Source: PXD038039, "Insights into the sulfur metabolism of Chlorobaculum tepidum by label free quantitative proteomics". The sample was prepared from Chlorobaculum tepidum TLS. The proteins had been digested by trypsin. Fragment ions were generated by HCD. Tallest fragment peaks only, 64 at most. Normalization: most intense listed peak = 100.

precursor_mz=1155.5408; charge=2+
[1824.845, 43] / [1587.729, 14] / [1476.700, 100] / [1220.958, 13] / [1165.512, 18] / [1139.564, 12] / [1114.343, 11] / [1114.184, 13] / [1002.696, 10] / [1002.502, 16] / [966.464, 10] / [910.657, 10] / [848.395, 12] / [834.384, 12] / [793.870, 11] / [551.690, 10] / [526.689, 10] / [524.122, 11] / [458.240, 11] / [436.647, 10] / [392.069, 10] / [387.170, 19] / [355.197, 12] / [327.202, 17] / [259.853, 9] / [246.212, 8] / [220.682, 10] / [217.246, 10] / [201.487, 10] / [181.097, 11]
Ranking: {"MPSAVGYQPTLSTEMGELQDR": "90%"}
Protein: ATP synthase subunit beta 2 (atpD2, Q8KAC9) | Protein positions: 264-284 | Stretches of unproven order: M1-A4, G6-Q8, P9-L11, S12-E14, M15-R21
Fragment assignments:
[1824.845, 43] y16 / [1587.729, 14] y14-NH3 / [1476.700, 100] y13 / [1220.958, 13] none / [1165.512, 18] y10 / [1139.564, 12] none / [1114.343, 11] none / [1114.184, 13] none / [1002.696, 10] none / [1002.502, 16] none / [966.464, 10] none / [910.657, 10] none / [848.395, 12] y7 / [834.384, 12] b8 / [793.870, 11] y14-H2O++ / [551.690, 10] none / [526.689, 10] none / [524.122, 11] none / [458.240, 11] none / [436.647, 10] none / [392.069, 10] none / [387.170, 19] b4 / [355.197, 12] PSAV internal / [327.202, 17] none / [259.853, 9] none / [246.212, 8] none / [220.682, 10] none / [217.246, 10] none / [201.487, 10] none / [181.097, 11] none